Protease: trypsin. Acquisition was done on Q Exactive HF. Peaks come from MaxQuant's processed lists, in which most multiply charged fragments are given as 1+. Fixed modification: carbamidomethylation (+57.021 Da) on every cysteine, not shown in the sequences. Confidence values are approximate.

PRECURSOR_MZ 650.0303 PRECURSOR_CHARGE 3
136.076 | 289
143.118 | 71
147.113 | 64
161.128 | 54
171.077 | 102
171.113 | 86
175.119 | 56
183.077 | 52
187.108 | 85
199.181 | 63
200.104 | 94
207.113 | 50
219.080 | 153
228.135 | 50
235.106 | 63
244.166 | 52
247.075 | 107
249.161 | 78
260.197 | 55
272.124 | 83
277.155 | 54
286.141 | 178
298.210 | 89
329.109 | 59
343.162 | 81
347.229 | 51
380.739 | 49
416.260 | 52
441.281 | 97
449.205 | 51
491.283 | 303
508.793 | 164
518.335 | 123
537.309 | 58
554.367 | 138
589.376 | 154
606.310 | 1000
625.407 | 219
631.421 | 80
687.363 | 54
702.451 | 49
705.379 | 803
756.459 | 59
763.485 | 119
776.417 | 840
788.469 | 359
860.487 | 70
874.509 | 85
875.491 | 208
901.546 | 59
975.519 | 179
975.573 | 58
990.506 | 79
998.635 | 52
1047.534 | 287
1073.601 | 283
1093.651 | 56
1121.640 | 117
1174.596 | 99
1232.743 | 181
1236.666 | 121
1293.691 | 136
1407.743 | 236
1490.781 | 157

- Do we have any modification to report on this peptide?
  Yes, it carries deamidation on N14.

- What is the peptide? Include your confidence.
  AQKLLAYLGDVAVN[+0.9840]GSSIK (confident, 99%)

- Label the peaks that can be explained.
  y1 (147.113) | y2 (260.197) | y3 (347.229) | y5 (491.283) | y6 (606.310) | y7 (705.379) | y8 (776.417) | y9 (875.491) | y10 (990.506) | y11 (1047.534) | b2 (200.104) | b4 (441.281) | b5 (554.367) | b6 (625.407) | b7 (788.469) | b8 (901.546) | b10 (1073.601) | b10 2+ (537.309) | y7-H2O (687.363) | y15-NH3 (1490.781) | b2-NH3 (183.077) | internal-LG-CO (143.118) | internal-LG (171.113) | internal-AY-CO (207.113) | internal-AY (235.106) | internal-YL-CO (249.161) | internal-GDV (272.124) | internal-YL (277.155) | internal-LGD (286.141) | internal-GDVA (343.162) | internal-YLGD (449.205) | Imm-Y (136.076)

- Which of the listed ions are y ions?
  y1, y2, y3, y5, y6, y7, y8, y9, y10 and y11.